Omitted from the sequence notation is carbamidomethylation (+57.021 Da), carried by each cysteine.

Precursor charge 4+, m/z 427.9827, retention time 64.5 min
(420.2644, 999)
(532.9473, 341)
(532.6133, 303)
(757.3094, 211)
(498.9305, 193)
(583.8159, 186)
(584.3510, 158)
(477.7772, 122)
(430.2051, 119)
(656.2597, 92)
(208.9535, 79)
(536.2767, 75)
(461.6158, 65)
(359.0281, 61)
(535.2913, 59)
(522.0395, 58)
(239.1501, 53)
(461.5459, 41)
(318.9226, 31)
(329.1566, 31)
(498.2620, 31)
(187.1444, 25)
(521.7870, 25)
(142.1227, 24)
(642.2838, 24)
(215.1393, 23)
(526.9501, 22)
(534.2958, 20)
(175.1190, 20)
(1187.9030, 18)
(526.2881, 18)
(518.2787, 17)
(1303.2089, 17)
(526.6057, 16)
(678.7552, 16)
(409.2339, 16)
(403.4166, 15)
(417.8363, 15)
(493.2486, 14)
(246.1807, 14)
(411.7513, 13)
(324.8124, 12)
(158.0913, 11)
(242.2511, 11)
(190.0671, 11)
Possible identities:
#1 LTGRDPN(deam)DVRPIQAR: 99%
Modifications: deamidation on N7
Molecular formula: C71H121N25O24
Intensity explained: 70%
Species: Homo sapiens
Precursor neutral mass: 1707.902 Da
Stretches of unproven order: G3-D5, V9-R10, P11-A14
Annotation:
* 175.1190 = y(1)+ +R
* 584.3510 = y(5)+
* 420.2644 = y(7)++ +VR
* 477.7772 = y(8)++ +D
* 535.2913 = y(9)++ +N(deam)
* 583.8159 = y(10)++ +P
* 498.9305 = y(13)+++ +GRD
* 532.6133 = y(14)+++ +T
* 215.1393 = b(2)+ +LT
* 158.0913 = y(1)-NH3+
* 411.7513 = y(7)-NH3++
* 526.2881 = y(9)-H2O++
* 187.1444 = a(2)+
* 329.1566 = GRD internal
* 430.2051 = TGRD internal
* 532.9473 = y(14)+++ 13C

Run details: The material is from Homo sapiens. The study develops improved snoRNA-based (47snoMEN) vectors for gene knock-down and protein replacement in human cells. SILAC proteomics compared the steady-state proteome of a stable U2OS GFP-SMN1 protein replacement line made with the 47snoMEN vector against the parental U2OS line, in three independent experiments with peptide fractionation. Recorded for this sample: strain: U2OS; material: whole cell lysate; method: SILAC (light vs heavy arginine), Q Exactive Top10 DDA. The proteins had been digested by trypsin. Spectra were acquired by HCD fragmentation.